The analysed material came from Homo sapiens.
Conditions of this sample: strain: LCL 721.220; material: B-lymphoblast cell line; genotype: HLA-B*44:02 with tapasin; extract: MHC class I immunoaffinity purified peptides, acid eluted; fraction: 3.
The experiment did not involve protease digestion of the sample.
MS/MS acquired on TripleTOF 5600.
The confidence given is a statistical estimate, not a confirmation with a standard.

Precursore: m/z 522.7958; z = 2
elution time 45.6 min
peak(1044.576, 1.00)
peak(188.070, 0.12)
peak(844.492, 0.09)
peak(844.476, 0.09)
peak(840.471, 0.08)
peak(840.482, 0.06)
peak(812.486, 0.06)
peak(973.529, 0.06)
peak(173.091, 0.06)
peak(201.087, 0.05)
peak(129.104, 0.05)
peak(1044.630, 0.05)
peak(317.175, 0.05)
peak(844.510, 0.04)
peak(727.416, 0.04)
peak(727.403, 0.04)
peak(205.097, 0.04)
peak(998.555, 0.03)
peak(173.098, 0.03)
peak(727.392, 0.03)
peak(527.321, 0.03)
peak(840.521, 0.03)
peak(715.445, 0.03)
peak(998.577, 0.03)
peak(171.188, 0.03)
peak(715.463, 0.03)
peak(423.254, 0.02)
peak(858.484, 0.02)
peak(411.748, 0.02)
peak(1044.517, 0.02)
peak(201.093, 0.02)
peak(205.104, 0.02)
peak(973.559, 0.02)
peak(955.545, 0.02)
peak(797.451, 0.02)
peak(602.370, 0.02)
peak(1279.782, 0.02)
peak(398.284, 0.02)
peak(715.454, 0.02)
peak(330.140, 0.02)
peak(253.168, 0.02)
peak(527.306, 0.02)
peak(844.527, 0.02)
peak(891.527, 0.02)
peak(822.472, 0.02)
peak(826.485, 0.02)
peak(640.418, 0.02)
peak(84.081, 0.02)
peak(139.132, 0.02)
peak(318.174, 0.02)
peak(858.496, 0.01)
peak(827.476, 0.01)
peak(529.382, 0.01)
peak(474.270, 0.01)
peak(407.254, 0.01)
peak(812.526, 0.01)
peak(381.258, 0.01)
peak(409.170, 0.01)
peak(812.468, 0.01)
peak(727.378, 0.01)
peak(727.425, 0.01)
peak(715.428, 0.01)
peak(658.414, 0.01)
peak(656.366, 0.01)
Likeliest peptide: AEELRKLW
Est. probability: 0.99
Modified residues: none | Chemical formula: C48H77N13O13 | Calculated mass: 1043.5764 Da | Intensity explained: 16% | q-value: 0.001 | From protein: Oxidation resistance protein 1 (OXR1, Q8N573) | Protein's organism: Homo sapiens | Residues whose order the peaks leave open: R5-K6
Peaks accounted for: imm K-NH3 = 84.081 | a2 = 173.091 | b2 = 201.087 | y1 = 205.097 | b7-H2O++ = 411.748 | y4 = 602.370 | y5 = 715.463 | b6 = 727.416 | b7-H2O = 822.472 | y6-H2O = 826.485 | y6-NH3 = 827.476 | b7 = 840.482 | y6 = 844.510 | y7-H2O = 955.545 | y7 = 973.559